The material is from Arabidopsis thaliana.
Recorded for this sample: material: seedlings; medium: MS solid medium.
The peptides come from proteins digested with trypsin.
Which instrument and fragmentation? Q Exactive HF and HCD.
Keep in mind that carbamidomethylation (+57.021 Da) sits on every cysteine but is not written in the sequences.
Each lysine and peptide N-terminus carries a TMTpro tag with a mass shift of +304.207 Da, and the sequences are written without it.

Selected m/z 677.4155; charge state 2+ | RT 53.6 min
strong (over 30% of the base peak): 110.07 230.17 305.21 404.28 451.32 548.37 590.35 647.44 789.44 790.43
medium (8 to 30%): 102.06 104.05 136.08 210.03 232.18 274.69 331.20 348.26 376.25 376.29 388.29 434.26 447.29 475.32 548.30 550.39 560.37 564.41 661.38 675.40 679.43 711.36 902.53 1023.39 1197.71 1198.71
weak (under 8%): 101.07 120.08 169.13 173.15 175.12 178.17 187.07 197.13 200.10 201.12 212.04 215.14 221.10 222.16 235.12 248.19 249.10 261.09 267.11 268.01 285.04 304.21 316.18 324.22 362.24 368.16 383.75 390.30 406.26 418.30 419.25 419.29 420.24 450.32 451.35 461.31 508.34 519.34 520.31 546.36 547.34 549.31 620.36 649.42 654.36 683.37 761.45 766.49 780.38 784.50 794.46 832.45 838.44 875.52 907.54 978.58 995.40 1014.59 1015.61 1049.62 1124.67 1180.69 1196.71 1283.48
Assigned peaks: {"451.32": "y1", "564.41": "y2", "679.43": "y3", "794.46": "y4", "907.54": "y5", "978.58": "y6", "376.25": "b1", "447.29": "b2", "560.37": "b3", "675.40": "b4", "790.43": "b5", "348.26": "a1", "419.29": "a2", "305.21": "whole tag"}
Sequence: AAIDDLK - about even, 50%; AALDDLK - about even, 50%
The I/L forms fit the peaks equally well.
Observed mass: 1352.816 Da